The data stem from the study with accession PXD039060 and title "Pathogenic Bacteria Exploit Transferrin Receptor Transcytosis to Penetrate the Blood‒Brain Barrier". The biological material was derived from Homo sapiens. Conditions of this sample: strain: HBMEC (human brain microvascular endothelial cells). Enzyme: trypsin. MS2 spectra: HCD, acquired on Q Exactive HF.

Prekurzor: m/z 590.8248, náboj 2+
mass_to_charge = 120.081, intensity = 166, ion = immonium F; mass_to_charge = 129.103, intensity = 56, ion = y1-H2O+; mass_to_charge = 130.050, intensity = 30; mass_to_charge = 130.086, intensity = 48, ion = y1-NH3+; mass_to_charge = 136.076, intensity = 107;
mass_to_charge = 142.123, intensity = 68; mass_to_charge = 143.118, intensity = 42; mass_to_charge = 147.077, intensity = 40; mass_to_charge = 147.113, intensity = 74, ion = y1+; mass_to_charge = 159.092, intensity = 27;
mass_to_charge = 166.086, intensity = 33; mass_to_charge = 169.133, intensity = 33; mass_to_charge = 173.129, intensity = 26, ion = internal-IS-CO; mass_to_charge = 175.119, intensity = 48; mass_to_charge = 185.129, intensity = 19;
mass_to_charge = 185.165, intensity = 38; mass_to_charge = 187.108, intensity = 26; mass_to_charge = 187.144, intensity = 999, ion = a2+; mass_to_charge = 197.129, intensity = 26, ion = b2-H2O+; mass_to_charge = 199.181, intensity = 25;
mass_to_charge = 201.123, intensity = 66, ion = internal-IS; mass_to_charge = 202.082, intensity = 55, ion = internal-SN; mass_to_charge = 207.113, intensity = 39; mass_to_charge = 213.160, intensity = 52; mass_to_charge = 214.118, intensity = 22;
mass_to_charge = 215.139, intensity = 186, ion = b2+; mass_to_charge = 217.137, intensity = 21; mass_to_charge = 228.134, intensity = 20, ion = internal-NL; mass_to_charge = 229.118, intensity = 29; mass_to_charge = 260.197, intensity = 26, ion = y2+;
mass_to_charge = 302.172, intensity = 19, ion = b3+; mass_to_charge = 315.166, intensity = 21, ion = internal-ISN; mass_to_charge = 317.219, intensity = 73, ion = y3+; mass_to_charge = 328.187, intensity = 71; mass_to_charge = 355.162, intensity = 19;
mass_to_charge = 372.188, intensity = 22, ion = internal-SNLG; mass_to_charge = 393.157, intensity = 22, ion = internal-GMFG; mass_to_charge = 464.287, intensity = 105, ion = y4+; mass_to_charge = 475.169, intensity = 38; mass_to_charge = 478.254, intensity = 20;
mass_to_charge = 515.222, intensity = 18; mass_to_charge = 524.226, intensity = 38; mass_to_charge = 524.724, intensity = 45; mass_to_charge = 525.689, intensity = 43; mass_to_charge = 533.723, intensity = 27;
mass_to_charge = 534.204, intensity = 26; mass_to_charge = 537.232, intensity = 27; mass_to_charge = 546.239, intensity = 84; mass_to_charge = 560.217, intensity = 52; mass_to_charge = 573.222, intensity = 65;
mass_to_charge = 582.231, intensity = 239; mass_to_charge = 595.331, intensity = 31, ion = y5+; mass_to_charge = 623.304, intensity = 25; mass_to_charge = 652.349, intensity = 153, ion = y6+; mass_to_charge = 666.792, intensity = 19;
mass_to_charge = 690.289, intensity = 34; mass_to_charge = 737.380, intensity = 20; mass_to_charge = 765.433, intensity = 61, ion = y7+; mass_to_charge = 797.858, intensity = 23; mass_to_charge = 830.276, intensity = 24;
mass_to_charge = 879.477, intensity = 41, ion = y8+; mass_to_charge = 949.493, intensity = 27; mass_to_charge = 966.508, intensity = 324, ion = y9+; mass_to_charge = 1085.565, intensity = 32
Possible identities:
1. TISNLGMFGIK (high, 99%)
Modified residues: none
Theoretical neutral mass: 1179.6322 Da
Matched intensity: 60%
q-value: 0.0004
Taxon: Homo sapiens
Order not fixed by the main ion series: T1-I2